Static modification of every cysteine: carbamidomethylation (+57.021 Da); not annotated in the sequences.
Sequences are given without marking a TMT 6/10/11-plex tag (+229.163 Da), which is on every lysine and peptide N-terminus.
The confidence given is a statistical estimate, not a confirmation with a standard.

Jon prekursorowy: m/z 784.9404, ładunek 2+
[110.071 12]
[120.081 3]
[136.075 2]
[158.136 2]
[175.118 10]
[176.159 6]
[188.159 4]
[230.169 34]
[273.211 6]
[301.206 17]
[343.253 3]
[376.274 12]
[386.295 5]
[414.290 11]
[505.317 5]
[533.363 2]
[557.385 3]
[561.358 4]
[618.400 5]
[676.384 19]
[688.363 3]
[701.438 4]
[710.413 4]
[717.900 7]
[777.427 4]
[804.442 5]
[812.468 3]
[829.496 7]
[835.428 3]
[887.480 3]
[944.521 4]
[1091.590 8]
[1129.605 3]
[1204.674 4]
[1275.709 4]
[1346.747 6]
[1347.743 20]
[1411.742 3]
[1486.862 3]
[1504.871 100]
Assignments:
ion	m/z
y1 +K	376.274
y2 +E	505.317
y3 +L	618.400
b1 +A	301.206
b2 +I	414.290
b3 +F	561.358
b4 +D	676.384
b5 +Q	804.442
y4-CH4SO	701.438
y5-CH4SO	829.496
y6-CH4SO	944.521
y7-CH4SO	1091.590
y8-CH4SO	1204.674
b6-CH4SO	887.480
b8-CH4SO	1129.605
a1	273.211
a2	386.295
a3	533.363
Imm-F	120.081
tag ion	230.169
Sequence: AIFDQM(ox)LEK (0.99)
Mass error: -1.5 ppm
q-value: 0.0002
Organism: Nematostella vectensis
Residues the ladder does not order: none

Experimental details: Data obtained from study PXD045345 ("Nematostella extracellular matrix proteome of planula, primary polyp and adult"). Taxonomy: Nematostella vectensis. Sample details: material: decellularized mesoglea (extracellular matrix). The protein sample was treated with trypsin for digestion. What were the spectra measured on? Q Exactive.